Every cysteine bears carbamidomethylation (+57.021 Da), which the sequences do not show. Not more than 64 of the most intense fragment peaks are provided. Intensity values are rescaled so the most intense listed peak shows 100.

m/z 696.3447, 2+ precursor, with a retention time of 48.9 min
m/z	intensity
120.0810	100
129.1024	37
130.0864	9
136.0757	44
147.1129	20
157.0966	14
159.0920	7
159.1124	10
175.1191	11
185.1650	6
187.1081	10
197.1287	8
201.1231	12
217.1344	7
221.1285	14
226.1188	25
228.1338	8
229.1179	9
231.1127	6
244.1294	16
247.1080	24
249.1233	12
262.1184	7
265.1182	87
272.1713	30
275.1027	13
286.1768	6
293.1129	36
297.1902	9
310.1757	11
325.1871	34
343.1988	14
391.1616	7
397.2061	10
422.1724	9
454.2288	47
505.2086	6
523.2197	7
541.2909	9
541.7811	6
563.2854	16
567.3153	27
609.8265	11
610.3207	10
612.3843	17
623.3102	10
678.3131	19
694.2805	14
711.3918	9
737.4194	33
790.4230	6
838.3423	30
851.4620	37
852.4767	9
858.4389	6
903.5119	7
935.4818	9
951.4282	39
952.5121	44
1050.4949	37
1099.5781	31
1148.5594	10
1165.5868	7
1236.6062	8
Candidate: EYFTNGLIGSYK
Confidence: 0.99
Molecular formula: C65H94N14O20 | Monoisotopic mass: 1390.6769 Da | Error: -1.5 ppm | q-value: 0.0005 | Source protein: 3-hydroxyisobutyryl-CoA hydrolase, mitochondrial (PSYICH_LOCUS7937, A0A9P0GDW4) | Organism: Psylliodes chrysocephalus | Order not shown by the fragments: E1-Y2, G6-L7
Peaks accounted for:
120.0810	Imm-F
129.1024	y1-18
130.0864	y1-17
136.0757	Imm-Y
147.1129	y1
221.1285	int(FT-28)
231.1127	int(FT-18)
249.1233	int(FT)
265.1182	a2
275.1027	b2-18
293.1129	b2
310.1757	y2
397.2061	y3
422.1724	b3-18
454.2288	y4
523.2197	b4-18
541.2909	y10-18^2
541.7811	y10-17^2
567.3153	y5
623.3102	y11-17^2
694.2805	b6-18
737.4194	y7
851.4620	y8
935.4818	y9-17
952.5121	y9
1099.5781	y10

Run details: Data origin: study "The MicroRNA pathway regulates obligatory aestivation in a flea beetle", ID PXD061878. The sample comes from Psylliodes chrysocephalus. Sample details: material: whole body, adult females (pool of 4). Proteins were proteolysed with trypsin. For these measurements the instrument was Q Exactive and fragmentation was done by HCD.